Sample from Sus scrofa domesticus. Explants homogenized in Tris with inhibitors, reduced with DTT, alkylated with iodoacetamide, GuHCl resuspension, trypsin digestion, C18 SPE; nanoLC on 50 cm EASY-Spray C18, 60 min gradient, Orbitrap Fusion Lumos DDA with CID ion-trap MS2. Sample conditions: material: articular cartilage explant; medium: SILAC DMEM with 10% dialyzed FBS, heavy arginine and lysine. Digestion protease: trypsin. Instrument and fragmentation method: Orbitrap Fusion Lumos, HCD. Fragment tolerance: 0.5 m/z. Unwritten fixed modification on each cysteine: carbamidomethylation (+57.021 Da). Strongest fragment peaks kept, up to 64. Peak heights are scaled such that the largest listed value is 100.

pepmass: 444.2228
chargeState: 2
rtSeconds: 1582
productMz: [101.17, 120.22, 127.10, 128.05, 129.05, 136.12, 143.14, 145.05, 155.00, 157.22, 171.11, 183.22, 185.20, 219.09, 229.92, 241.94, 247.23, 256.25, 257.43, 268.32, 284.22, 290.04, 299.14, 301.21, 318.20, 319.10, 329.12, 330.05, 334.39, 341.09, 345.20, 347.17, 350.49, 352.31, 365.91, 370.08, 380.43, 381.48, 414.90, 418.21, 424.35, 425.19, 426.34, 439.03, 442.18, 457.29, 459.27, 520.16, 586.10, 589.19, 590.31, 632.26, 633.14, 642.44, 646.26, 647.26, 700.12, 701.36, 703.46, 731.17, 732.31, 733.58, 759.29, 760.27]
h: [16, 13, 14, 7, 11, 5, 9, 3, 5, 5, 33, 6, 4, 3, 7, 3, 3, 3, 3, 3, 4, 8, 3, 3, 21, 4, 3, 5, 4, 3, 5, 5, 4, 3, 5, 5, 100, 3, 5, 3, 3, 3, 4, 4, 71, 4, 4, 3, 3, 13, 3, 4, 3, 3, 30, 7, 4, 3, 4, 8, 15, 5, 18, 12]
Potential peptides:
- QQLSEM[+15.9949]K[+8.0142] | 85%
PTMs: oxidation on M6 and a heavy SILAC label on K7
Theoretical neutral mass: 886.4310 Da
Precursor error: +0.1 ppm
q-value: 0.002
From protein: Ribosome-binding protein 1 (RRBP1, A0A0B8RVJ1)
Position in protein: 1344-1350
Organism: Sus scrofa
Order taken from the database: Q2-L3, E5-M6
Peak labels: a1 (101.17) | y1 (155.00) | b3-H2O (352.31) | b3 (370.08) | y6++ (380.43) | b4 (457.29) | y6 (759.29)